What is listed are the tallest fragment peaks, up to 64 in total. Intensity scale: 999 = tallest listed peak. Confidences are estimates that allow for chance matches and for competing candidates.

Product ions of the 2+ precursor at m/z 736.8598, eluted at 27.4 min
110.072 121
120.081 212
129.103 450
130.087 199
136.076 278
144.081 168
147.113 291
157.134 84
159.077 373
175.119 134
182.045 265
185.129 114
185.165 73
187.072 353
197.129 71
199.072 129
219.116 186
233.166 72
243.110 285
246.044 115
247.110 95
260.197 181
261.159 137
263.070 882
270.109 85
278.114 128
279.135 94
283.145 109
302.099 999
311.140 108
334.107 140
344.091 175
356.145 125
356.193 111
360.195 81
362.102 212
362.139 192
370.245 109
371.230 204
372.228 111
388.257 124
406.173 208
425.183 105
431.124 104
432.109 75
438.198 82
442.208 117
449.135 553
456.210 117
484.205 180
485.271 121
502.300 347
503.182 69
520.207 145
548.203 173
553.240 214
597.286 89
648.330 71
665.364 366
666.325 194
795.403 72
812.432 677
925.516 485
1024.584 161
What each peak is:
- 120.081: imm. F
- 129.103: y1-H2O
- 130.087: y1-NH3
- 136.076: imm. Y
- 147.113: y1
- 159.077: a2
- 187.072: b2
- 219.116: int(M[+15.9949]V-CO)
- 233.166: int(IF-CO)
- 243.110: int(NQ)
- 247.110: int(M[+15.9949]V)
- 260.197: y2
- 261.159: int(IF)
- 263.070: int(DM[+15.9949])
- 278.114: int(YN)
- 283.145: int(FY-CO)
- 302.099: b3
- 311.140: int(FY)
- 334.107: int(ADM[+15.9949])
- 356.193: int(NQI)
- 360.195: int(M[+15.9949]VI)
- 362.139: int(DM[+15.9949]V)
- 370.245: y3-H2O
- 371.230: y3-NH3
- 388.257: y3
- 406.173: int(YNQ)
- 425.183: int(FYN)
- 431.124: b4-H2O
- 449.135: b4
- 484.205: b5-CH4SO
- 485.271: y4-NH3
- 502.300: y4
- 520.207: a5
- 548.203: b5
- 553.240: int(FYNQ)
- 597.286: b6-CH4SO
- 665.364: y5
- 795.403: y6-NH3
- 812.432: y6
- 925.516: y7
- 1024.584: y8
Shortlist:
1. DADM[+15.9949]VIFYNQIK (0.99)
Modifications: oxidation on M4
Formula: C66H101N15O21S
Calculated monoisotopic mass: 1471.7017 Da
Precursor mass error: +2.3 ppm
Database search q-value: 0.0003
Protein: Alginate export domain-containing protein (NITMOv2_4425, A0A0K2GIM6)
Order not shown by the fragments: D1-A2

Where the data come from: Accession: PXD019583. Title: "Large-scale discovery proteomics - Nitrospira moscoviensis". This sample is of Nitrospira moscoviensis origin. Sample conditions: strain: M-1; genome: NZ_CP011801.1; material: cells; medium: NOB mineral salts medium with nitrite; setting: membrane bioreactor, steady state; extract: membrane protein fraction (DDM solubilised). The digestion used trypsin. Measurements were performed with Q Exactive as the instrument.